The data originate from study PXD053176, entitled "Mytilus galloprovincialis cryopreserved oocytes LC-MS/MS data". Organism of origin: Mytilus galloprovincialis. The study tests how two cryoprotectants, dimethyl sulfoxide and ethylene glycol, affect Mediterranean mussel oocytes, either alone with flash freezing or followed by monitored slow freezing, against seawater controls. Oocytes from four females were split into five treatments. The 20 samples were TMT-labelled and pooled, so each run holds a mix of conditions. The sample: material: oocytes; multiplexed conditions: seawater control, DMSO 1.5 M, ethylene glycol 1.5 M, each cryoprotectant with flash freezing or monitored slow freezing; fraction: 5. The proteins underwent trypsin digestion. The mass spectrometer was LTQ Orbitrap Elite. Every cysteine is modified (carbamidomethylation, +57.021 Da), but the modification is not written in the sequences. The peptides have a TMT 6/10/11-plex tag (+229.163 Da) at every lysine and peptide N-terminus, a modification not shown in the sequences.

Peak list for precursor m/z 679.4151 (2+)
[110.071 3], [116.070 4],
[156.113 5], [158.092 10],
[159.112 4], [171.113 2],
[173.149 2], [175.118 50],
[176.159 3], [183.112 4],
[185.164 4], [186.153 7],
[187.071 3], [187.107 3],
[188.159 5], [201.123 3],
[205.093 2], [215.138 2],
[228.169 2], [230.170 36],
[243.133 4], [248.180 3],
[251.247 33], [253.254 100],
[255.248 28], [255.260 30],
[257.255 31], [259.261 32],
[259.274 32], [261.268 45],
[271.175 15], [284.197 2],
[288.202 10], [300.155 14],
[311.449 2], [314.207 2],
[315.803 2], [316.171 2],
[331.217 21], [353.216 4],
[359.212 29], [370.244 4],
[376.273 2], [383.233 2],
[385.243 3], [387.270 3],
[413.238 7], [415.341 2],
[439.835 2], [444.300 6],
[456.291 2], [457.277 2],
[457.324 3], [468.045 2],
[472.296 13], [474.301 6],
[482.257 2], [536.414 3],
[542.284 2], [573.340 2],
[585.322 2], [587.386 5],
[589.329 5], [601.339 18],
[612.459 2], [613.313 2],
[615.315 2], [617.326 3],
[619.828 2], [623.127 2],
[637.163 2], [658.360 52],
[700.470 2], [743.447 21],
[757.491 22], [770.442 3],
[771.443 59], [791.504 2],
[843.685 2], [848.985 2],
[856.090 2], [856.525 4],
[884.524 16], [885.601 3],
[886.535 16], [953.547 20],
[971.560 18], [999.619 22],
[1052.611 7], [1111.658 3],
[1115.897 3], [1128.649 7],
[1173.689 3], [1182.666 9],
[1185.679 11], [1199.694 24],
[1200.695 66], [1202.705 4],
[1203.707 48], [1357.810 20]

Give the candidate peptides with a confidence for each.
ELEGLISVLR, very high, 99%

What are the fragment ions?
158.092: y1-NH3; 175.118: y1; 230.170: cleaved tag; 271.175: y2-NH3; 284.197: int. GLI; 288.202: y2; 300.155: int. LEG; 314.207: int. LIS; 331.217: a1; 359.212: b1; 370.244: y3-NH3; 387.270: y3; 413.238: int. LEGL; 444.300: a2; 456.291: y4-H2O; 457.277: y4-NH3; 472.296: b2; 474.301: y4; 573.340: a3; 587.386: y5; 601.339: b3; 658.360: b4; 700.470: y6; 743.447: a5; 757.491: y7; 771.443: b5; 884.524: b6; 886.535: y8; 953.547: b7-H2O; 971.560: b7; 999.619: y9; 1052.611: b8-H2O

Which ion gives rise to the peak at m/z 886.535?
The ion at m/z 886.535 is y8, corresponding to the last 8 residues (EGLISVLR), charge 1+.

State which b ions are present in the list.
b1, b2, b3, b4, b5, b6 and b7.